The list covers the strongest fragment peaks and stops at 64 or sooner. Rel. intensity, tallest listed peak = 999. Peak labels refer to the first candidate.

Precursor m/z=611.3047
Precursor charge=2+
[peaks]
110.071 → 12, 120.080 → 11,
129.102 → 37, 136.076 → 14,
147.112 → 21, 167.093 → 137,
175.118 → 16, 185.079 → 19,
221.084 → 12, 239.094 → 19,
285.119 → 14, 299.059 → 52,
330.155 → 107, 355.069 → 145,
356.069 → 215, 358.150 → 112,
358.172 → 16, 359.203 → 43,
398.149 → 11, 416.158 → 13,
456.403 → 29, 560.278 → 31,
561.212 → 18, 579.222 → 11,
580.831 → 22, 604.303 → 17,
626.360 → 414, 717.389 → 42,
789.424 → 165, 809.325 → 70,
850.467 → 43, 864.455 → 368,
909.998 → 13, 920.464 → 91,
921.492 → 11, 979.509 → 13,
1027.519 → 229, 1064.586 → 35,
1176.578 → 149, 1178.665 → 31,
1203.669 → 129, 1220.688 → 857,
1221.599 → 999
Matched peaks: 110.071 -> immonium H, 120.080 -> immonium F, 136.076 -> immonium Y, 167.093 -> a1, 175.118 -> y1, 330.155 -> a2, 358.150 -> b2, 604.303 -> y5, 717.389 -> y6, 864.455 -> y7, 1027.519 -> y8, 1221.599 -> prec
Proposed peptide: H[+57.0215]YFIEVNSR
Assignment confidence: uncertain
Lower-ranked matches: [+57.0215]-HYFIEVNSR, uncertain
Measured neutral mass: 1220.595 Da

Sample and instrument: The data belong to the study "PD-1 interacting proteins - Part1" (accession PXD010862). Organism(s): Mus musculus. The study identifies proteins interacting with the coinhibitory receptor PD-1 in primary mouse CD4+ effector T cells by affinity purification of endogenously Twin-Strep-tagged PD-1 followed by mass spectrometry. Cells from PD-1-OST knock-in mice and from wild-type control mice were left unstimulated or treated with pervanadate for 2, 5 or 15 min, in three independent biological replicates. Conditions of this sample: material: CD4+ effector T cells; extract: Strep-Tactin affinity purification of PD-1 complexes. Enzymatic digestion was performed using trypsin. Which instrument? Orbitrap Fusion Lumos. Charge deconvolution was applied to those fragments whose charge was readable.